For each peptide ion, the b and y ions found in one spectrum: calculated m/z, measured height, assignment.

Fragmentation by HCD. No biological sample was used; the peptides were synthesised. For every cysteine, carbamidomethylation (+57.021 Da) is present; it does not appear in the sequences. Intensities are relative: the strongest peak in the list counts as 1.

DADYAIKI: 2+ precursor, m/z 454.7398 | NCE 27
132.102=0.191 (y1),
187.071=0.853 (b2),
260.197=1.000 (y2),
302.098=0.588 (b3),
304.194=0.059 (y5(2+)),
373.281=0.250 (y3),
444.318=0.485 (y4),
465.162=0.103 (b4),
536.199=0.323 (b5),
607.381=0.500 (y5),
649.283=0.132 (b6),
722.408=0.897 (y6),
793.445=0.044 (y7)

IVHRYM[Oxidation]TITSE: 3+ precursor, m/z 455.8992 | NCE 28
148.060=1.000 (y1),
213.160=0.190 (b2),
235.092=0.517 (y2),
408.713=0.155 (b6(2+)),
459.237=0.689 (b7(2+)),
515.779=0.448 (b8(2+)),
566.303=0.500 (b9(2+)),
609.819=0.138 (b10(2+)),
816.419=0.069 (b6),
917.466=0.103 (b7)

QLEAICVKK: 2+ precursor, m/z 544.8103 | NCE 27
147.113=0.280 (y1),
242.150=0.300 (b2),
275.208=0.190 (y2),
359.718=0.080 (y6(2+)),
371.193=0.100 (b3),
374.276=0.080 (y3),
424.239=0.170 (y7(2+)),
442.230=0.050 (b4),
471.758=0.060 (b8(2+)),
480.781=0.080 (y8(2+)),
534.307=0.650 (y4),
555.314=0.030 (b5),
647.391=0.370 (y5),
718.428=0.560 (y6),
814.413=0.020 (b7),
847.471=1.000 (y7),
942.508=0.030 (b8),
960.555=0.110 (y8)

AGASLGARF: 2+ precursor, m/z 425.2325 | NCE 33
129.066=0.380 (b2),
200.103=0.130 (b3),
282.169=0.020 (y5(2+)),
287.135=0.060 (b4),
322.187=0.030 (y2),
393.224=0.060 (y3),
450.246=1.000 (y4),
563.330=0.440 (y5),
650.362=0.610 (y6),
721.399=0.190 (y7),
778.421=0.220 (y8)

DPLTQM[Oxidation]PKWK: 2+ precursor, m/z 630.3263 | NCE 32
147.113=0.300 (y1),
213.087=0.630 (b2),
326.171=0.450 (b3),
333.192=0.360 (y2),
427.219=0.220 (b4),
461.287=0.070 (y3),
467.744=0.110 (y7(2+)),
524.286=0.160 (y8(2+)),
555.277=0.100 (b5),
558.340=0.750 (y4),
572.813=0.910 (y9(2+)),
702.313=0.130 (b6),
705.375=0.260 (y5),
833.434=0.300 (y6),
927.460=0.030 (b8),
934.482=1.000 (y7),
1047.566=0.320 (y8),
1113.540=0.040 (b9)

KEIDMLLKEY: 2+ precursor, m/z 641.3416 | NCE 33
182.081=0.304 (y1),
258.145=0.217 (b2),
311.124=0.087 (y2),
371.229=0.326 (b3),
439.219=0.739 (y3),
486.256=0.261 (b4),
550.805=0.456 (b9(2+)),
552.303=0.239 (y4),
617.296=0.261 (b5),
665.387=0.087 (y5),
730.380=0.739 (b6),
796.427=0.109 (y6),
843.464=1.000 (b7),
911.454=0.130 (y7),
971.559=0.174 (b8),
1024.538=0.196 (y8),
1153.581=0.109 (y9)

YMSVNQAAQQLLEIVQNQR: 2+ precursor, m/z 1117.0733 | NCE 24
175.119=0.160 (y1),
295.111=0.070 (b2),
303.178=0.150 (y2),
382.143=0.090 (b3),
417.220=0.390 (y3),
481.212=0.030 (b4),
545.279=0.920 (y4),
595.254=0.070 (b5),
644.347=1.000 (y5),
723.313=0.120 (b6),
757.432=0.590 (y6),
794.350=0.130 (b7),
819.950=0.040 (y14(2+)),
865.387=0.090 (b8),
876.971=0.070 (y15(2+)),
886.474=0.670 (y7),
926.505=0.030 (y16(2+)),
970.021=0.090 (y17(2+)),
993.446=0.130 (b9),
999.558=0.480 (y8),
1035.542=0.010 (y18(2+)),
1112.642=0.390 (y9),
1121.504=0.130 (b10),
1234.589=0.170 (b11),
1240.701=0.330 (y10),
1347.673=0.120 (b12),
1368.759=0.350 (y11),
1439.797=0.380 (y12),
1476.715=0.110 (b13),
1510.834=0.290 (y13),
1589.799=0.120 (b14),
1638.892=0.090 (y14),
1688.868=0.090 (b15),
1752.935=0.110 (y15),
1816.926=0.020 (b16),
1930.969=0.010 (b17),
1939.036=0.020 (y17)

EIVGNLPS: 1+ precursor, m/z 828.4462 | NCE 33
203.103=1.000 (y2),
243.134=0.610 (b2),
316.187=0.190 (y3),
342.202=0.210 (b3),
399.224=0.130 (b4),
513.267=0.720 (b5),
626.351=0.660 (b6)

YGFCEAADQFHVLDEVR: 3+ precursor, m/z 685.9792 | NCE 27
175.119=0.070 (y1),
221.092=0.240 (b2),
274.187=0.190 (y2),
368.160=0.140 (b3),
403.230=0.110 (y3),
434.238=0.100 (y7(2+)),
507.772=0.050 (y8(2+)),
518.257=0.080 (y4),
528.191=0.070 (b4),
571.801=0.080 (y9(2+)),
629.315=0.150 (y10(2+)),
631.341=0.240 (y5),
657.234=0.040 (b5),
663.764=0.050 (b11(2+)),
664.833=0.380 (y11(2+)),
700.352=0.720 (y12(2+)),
713.298=0.020 (b12(2+)),
728.271=0.040 (b6),
730.409=0.180 (y6),
764.873=0.750 (y13(2+)),
827.354=0.040 (b14(2+)),
844.888=1.000 (y14(2+)),
867.468=0.160 (y7),
914.335=0.020 (b8),
918.423=0.240 (y15(2+)),
946.933=0.550 (y16(2+)),
1014.537=0.080 (y8),
1142.595=0.050 (y9),
1189.462=0.020 (b10),
1257.622=0.070 (y10),
1328.659=0.030 (y11)

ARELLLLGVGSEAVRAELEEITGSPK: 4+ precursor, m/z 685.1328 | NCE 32
147.113=0.020 (y1),
244.166=0.200 (y2),
331.198=0.040 (y3),
348.724=0.040 (b6(2+)),
388.219=0.060 (y4),
405.266=0.040 (b7(2+)),
433.777=0.070 (b8(2+)),
470.272=0.030 (b4),
483.311=0.020 (b9(2+)),
489.267=0.110 (y5),
511.821=0.010 (b10(2+)),
583.356=0.220 (b5),
655.377=0.010 (b13(2+)),
665.354=0.030 (y12(2+)),
696.440=0.530 (b6),
714.888=0.060 (y13(2+)),
731.393=0.060 (y7),
750.407=0.160 (y14(2+)),
809.524=0.170 (b7),
814.928=0.120 (y15(2+)),
858.444=0.230 (y16(2+)),
860.436=0.050 (y8),
866.546=0.500 (b8),
883.002=0.070 (b17(2+)),
886.955=1.000 (y17(2+)),
936.489=0.090 (y18(2+)),
939.544=0.020 (b18(2+)),
965.000=0.410 (y19(2+)),
973.520=0.030 (y9),
1004.065=0.030 (b19(2+)),
1021.542=0.060 (y20(2+)),
1068.587=0.040 (b20(2+)),
1173.600=0.010 (y11)

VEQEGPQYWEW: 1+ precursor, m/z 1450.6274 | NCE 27
357.177=0.070 (b3),
486.219=0.080 (b4),
520.219=0.070 (y3),
543.241=0.190 (b5),
640.294=0.090 (b6),
683.282=0.150 (y4),
768.352=0.430 (b7),
908.394=0.750 (y6),
931.416=1.000 (b8),
965.415=0.550 (y7),
1094.458=0.150 (y8),
1117.495=0.620 (b9),
1222.516=0.210 (y9),
1246.537=0.690 (b10)